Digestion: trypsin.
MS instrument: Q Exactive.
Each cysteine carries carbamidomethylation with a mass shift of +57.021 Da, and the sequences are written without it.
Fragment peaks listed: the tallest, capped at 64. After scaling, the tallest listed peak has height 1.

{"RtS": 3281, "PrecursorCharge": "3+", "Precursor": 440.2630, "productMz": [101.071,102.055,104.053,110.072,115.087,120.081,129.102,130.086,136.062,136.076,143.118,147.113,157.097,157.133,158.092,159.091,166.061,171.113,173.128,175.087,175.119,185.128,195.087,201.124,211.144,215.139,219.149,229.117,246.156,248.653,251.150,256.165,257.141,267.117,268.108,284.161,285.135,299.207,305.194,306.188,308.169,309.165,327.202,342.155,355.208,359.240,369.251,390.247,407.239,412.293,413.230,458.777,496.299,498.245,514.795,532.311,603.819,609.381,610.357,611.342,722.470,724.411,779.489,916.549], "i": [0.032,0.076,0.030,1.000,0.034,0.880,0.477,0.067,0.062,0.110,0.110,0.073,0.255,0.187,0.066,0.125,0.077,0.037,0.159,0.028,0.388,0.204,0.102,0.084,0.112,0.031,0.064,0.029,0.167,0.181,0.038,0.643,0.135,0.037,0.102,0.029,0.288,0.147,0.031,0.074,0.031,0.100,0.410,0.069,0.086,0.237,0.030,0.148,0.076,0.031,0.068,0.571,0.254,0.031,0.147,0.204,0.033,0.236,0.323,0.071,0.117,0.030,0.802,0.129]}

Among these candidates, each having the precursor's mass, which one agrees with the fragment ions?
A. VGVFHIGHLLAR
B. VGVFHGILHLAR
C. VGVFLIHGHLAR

B, i.e. VGVFHGILHLAR.

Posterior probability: 0.99
Fragment matches: Imm-H at 110.072 | Imm-F at 120.081 | a2 at 129.102 | internal GI-CO at 143.118 | b2 at 157.097 | internal LA-CO at 157.133 | y1-NH3 at 158.092 | internal GI at 171.113 | y1 at 175.119 | internal LA at 185.128 | internal HG at 195.087 | y2 at 246.156 | y4 2+ at 248.653 | internal LH at 251.150 | b3 at 256.165 | internal FH-CO at 257.141 | internal FH at 285.135 | y5 2+ at 305.194 | internal HGI at 308.169 | internal FHG at 342.155 | y9 3+ at 355.208 | y3 at 359.240 | y7 2+ at 390.247 | y11 3+ at 407.239 | y8 2+ at 458.777 | y4 at 496.299 | y9 2+ at 532.311 | y5 at 609.381 | y11 2+ at 610.357 | y6 at 722.470 | y7 at 779.489 | y8 at 916.549